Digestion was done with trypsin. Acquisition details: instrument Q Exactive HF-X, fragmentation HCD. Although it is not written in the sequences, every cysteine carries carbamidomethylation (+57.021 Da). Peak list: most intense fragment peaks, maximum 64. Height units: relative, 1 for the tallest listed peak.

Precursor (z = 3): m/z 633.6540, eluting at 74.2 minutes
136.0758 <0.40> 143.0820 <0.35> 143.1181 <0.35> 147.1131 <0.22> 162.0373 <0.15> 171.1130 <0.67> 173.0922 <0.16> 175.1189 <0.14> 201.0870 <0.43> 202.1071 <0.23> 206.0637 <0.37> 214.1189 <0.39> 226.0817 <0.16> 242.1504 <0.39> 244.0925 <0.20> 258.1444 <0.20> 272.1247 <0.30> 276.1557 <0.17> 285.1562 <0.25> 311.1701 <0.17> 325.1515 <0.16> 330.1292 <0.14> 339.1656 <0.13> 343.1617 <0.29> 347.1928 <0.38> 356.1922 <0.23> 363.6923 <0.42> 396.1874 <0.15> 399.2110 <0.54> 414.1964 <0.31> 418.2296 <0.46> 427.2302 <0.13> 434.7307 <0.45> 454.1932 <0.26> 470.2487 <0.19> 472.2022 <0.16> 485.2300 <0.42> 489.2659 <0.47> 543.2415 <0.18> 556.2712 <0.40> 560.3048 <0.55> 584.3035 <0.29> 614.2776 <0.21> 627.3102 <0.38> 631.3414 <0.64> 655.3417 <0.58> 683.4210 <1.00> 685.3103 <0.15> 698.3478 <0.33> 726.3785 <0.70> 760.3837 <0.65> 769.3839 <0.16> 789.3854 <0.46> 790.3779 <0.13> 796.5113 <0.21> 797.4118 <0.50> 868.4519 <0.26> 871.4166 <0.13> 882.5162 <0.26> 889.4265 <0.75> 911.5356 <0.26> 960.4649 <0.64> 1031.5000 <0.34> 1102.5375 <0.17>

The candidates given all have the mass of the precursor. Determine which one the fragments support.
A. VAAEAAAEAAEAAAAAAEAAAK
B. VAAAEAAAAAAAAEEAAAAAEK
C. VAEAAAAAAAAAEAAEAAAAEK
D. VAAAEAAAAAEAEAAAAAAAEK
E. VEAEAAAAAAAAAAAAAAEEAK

Option B. Matched b and y ion counts: 7 for A, 19 for B, 16 for C, 14 for D and 3 for E.

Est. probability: 99%
Interpreted peaks: y1+ = 147.1131 | y2+ = 276.1557 | y3+ = 347.1928 | y4+ = 418.2296 | y5+ = 489.2659 | y6+ = 560.3048 | y7+ = 631.3414 | y8+ = 760.3837 | y9+ = 889.4265 | y10+ = 960.4649 | y11+ = 1031.5000 | y12+ = 1102.5375 | b2+ = 171.1130 | b3+ = 242.1504 | b7+ = 584.3035 | b8+ = 655.3417 | b9+ = 726.3785 | b10+ = 797.4118 | b11+ = 868.4519 | y2-H2O+ = 258.1444 | y9-H2O+ = 871.4166 | a2+ = 143.1181 | AA internal = 143.0820 | AE-CO internal = 173.0922 | AE internal = 201.0870 | AAA internal = 214.1189 | AAE internal = 272.1247 | AAAA internal = 285.1562 | AEE internal = 330.1292 | AAAE internal = 343.1617